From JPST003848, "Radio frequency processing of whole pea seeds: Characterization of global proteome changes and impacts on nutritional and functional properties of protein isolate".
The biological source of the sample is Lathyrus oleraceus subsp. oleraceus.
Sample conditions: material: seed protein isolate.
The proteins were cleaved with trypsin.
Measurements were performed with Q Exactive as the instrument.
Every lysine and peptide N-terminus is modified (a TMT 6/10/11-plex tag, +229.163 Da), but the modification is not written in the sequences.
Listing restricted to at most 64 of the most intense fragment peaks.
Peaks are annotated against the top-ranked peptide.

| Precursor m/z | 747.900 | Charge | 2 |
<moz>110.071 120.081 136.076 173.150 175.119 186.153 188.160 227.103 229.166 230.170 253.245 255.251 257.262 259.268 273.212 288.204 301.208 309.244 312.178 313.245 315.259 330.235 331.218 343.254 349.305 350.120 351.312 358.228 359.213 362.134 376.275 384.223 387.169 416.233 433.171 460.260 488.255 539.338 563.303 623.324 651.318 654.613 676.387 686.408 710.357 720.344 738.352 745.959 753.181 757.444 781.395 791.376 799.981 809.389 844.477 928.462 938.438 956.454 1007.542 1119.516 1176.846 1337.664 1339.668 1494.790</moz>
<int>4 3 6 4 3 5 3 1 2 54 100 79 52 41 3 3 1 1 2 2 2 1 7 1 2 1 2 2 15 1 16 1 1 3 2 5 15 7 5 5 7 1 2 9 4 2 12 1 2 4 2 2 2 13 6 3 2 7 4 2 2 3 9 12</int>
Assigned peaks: y1 +K = 376.275, y2 +Y = 539.338, y3 +F = 686.408, y4 +A = 757.444, y5 +S = 844.477, y6 +Y = 1007.542, b1 +E = 359.213, b2 +E = 488.255, b3 +Y = 651.318, b4 +S = 738.352, b5 +A = 809.389, b6 +F = 956.454, b7 +Y = 1119.516, b4-18 = 720.344, b5-18 = 791.376, b6-18 = 938.438, a1 = 331.218, a2 = 460.260, a3 = 623.324, a4 = 710.357, a5 = 781.395, a6 = 928.462, prec = 1494.790, immonium F = 120.081, immonium Y = 136.076, intact tag = 230.170
Call: EEYSAFYK
Reliability: 0.99
Could also be: -
Molecular formula: C65[13C]8H105N11[15N]2O20; Intensity explained: 39%; Bond coverage: 7 of 7; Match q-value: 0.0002; Protein: Histidine kinase/HSP90-like ATPase domain-containing protein (KIW84_054678, A0A9D5AIS4); Species: Pisum sativum; Order not fixed by the main ion series: none